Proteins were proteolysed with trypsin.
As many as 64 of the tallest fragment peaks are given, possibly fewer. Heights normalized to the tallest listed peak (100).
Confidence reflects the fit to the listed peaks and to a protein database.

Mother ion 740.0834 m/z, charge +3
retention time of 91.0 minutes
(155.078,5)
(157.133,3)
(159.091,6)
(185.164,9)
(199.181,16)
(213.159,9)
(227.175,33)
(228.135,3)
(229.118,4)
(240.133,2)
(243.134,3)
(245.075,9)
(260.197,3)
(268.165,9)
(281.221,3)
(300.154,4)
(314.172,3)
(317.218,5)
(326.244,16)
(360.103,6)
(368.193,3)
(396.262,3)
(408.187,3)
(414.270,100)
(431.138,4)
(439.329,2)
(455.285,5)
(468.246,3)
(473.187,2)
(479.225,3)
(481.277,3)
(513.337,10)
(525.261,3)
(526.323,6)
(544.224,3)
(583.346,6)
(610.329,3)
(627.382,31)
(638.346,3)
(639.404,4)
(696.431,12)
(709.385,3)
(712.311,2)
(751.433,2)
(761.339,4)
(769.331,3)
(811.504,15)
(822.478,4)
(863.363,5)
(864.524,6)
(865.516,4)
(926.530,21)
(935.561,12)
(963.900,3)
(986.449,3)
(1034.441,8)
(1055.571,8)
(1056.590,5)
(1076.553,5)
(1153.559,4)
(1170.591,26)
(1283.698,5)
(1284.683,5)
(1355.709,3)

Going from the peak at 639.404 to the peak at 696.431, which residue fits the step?
The distance between the peaks is 57.027, which fits the residue mass of glycine (G), 57.021.

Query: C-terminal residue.
Lysine, symbol K.

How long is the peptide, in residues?
It contains 22 residues.

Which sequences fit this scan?
ILVIEAGPAALDEDAINVPGLK
Confidence: secure, 99%
Close rivals: none

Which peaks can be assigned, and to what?
260.197 (y2) | 317.218 (y3) | 414.270 (y4) | 513.337 (y5) | 627.382 (y6) | 811.504 (y8) | 926.530 (y9) | 1055.571 (y10) | 1170.591 (y11) | 227.175 (b2) | 326.244 (b3) | 439.329 (b4) | 639.404 (b6) | 696.431 (b7) | 864.524 (b9) | 935.561 (b10) | 396.262 (y4-H2O) | 199.181 (a2) | 185.164 (internal-LV-CO) | 213.159 (internal-LV) | 228.135 (internal-IN) | 229.118 (internal-LD) | 240.133 (internal-PAA) | 243.134 (internal-IE) | 245.075 (internal-DE) | 268.165 (internal-PGL) | 300.154 (internal-ALD) | 314.172 (internal-IEA) | 360.103 (internal-DED) | 368.193 (internal-NVPG) | 431.138 (internal-DEDA) | 455.285 (internal-LVIE) | 468.246 (internal-PAALD) | 473.187 (internal-LDED)

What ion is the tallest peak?
Assignment for m/z 414.270: y4, i.e. the last 4 residues (PGLK), charge 1+.